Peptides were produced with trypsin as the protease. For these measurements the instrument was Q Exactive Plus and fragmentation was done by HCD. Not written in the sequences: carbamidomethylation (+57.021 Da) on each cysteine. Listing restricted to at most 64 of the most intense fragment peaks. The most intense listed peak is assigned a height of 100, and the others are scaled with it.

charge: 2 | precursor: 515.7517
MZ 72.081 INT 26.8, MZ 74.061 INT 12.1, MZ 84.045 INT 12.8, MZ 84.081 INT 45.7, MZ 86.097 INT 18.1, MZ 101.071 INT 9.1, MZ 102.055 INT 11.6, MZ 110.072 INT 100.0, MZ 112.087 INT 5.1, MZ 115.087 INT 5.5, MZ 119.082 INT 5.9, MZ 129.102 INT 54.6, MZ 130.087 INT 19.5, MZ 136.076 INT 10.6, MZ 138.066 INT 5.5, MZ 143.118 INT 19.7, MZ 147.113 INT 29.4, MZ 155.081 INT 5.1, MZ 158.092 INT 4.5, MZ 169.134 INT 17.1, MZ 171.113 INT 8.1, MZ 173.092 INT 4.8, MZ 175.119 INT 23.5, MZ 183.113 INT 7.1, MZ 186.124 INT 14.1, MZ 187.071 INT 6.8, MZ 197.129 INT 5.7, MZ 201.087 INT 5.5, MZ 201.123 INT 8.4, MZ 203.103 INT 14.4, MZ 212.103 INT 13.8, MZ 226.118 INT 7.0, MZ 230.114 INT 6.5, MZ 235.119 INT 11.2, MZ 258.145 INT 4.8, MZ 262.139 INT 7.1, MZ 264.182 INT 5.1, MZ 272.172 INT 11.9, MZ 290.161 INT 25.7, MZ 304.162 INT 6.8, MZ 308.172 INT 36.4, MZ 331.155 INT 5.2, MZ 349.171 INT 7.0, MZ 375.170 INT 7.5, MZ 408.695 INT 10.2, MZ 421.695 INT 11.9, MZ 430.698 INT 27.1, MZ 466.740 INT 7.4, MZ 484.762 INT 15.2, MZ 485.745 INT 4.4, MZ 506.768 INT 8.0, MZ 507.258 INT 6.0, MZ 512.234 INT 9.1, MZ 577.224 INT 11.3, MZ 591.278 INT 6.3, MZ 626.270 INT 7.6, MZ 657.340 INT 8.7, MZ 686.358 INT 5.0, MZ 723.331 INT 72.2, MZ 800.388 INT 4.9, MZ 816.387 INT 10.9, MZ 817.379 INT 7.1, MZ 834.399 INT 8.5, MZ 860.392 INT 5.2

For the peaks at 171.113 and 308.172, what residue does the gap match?
The gap is 137.059, which matches histidine (H), residue mass 137.059.

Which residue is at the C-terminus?
Lysine, K.

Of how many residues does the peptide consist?
Residues: 9.

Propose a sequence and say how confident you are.
AVHPNYSDK, probability 99%

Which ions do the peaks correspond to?
y1 147.113, y2 262.139, y3 349.171, y4 512.234, y6 723.331, y7 860.392, y7++ 430.698, b2 171.113, b3 308.172, y1-H2O 129.102, y1-NH3 130.087, y7-H2O++ 421.695, b3-H2O 290.161, a2 143.118, internal PN 212.103, internal HP 235.119, internal PNYSD 577.224, imm(V) 72.081, imm(K-NH3) 84.081, imm(H) 110.072, imm(Y) 136.076

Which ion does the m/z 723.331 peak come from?
The ion y6 accounts for m/z 723.331: the last 6 residues (PNYSDK), charge 1+.